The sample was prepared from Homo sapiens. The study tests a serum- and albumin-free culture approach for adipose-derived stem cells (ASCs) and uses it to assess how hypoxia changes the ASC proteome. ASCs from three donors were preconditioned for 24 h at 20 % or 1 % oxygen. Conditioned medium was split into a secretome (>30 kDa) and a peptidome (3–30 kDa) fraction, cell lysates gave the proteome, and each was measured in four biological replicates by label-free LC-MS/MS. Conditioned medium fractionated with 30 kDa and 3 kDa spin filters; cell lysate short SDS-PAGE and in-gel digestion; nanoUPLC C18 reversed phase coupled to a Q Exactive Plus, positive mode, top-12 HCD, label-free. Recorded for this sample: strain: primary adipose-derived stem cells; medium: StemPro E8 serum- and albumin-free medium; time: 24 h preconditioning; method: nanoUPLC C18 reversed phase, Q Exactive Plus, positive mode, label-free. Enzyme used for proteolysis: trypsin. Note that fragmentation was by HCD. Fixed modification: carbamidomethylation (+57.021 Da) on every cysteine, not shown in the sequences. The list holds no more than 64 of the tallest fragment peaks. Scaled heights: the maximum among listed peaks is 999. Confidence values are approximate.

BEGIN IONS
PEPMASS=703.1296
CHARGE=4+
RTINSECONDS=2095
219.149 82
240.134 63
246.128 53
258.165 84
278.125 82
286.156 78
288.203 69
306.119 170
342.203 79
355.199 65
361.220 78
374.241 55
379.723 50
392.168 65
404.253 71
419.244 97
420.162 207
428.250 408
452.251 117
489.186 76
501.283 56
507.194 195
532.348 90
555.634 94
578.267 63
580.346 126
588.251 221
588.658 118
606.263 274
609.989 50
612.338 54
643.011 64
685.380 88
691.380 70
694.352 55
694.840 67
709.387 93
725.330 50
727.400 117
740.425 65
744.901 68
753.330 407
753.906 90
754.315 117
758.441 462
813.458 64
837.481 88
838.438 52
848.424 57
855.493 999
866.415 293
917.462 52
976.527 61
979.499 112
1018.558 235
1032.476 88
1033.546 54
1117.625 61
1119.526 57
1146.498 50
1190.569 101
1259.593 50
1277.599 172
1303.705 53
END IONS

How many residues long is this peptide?
24 residues.

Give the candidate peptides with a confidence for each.
(-17.03)-QGHNSVFLIKGDKVWVYPPEKKEK 99%

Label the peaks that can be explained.
y3 (404.25); y4 (532.35); y6 (758.44); y6++ (379.72); y7 (855.49); y7++ (428.25); y8 (1018.56); y9 (1117.63); y10 (1303.71); b3 (306.12); b4 (420.16); b5 (507.19); b6 (606.26); b7 (753.33); b8 (866.42); b9 (979.50); b14++ (753.91); y4-NH3++ (258.17); y6-H2O (740.43); y7-H2O (837.48); y7-H2O++ (419.24); b5-H2O (489.19); b6-H2O (588.25); b14-H2O++ (744.90); b15-NH3++ (838.44); a3 (278.13); a4 (392.17); a6 (578.27); internal-VW (286.16); internal-PEK (355.20); internal-FLI (374.24); internal-PPEK (452.25); internal-PPEKK (580.35); internal-PEKKE (612.34); internal-PPEKKE (709.39)

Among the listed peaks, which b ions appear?
b3, b4, b5, b6, b7, b8, b9 and b14.

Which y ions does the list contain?
y3, y4, y6, y7, y8, y9 and y10.

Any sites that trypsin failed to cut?
Missed cleavage count: 4; located after K10, K13, K21 and K22.